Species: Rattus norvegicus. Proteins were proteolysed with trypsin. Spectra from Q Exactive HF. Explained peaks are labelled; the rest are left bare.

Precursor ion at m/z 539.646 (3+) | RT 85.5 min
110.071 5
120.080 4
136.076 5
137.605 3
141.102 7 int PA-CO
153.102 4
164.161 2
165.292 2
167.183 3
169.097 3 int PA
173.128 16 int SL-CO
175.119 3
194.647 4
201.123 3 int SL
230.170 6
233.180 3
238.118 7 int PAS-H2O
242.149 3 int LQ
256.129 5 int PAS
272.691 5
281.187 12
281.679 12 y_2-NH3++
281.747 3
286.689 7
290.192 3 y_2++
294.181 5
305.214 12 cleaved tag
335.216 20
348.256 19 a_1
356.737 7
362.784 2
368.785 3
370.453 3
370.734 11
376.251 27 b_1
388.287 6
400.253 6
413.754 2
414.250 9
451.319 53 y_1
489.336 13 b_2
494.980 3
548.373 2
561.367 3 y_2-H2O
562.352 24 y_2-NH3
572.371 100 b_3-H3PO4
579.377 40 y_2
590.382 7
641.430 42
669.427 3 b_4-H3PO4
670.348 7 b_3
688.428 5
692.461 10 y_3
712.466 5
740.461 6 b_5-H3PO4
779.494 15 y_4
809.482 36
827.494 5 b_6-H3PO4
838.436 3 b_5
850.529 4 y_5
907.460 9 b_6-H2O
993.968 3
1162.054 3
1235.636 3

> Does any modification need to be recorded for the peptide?
Yes, the peptide has a TMTpro tag on the N-terminus, phosphorylation on T3 and a TMTpro tag on K9.

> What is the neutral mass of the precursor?
It comes to 1615.916 Da, via (m/z − 1.00728) × 3.

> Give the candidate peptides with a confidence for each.
#1 (+304.21)-ALT(+79.97)PASLQK(+304.21) | 99%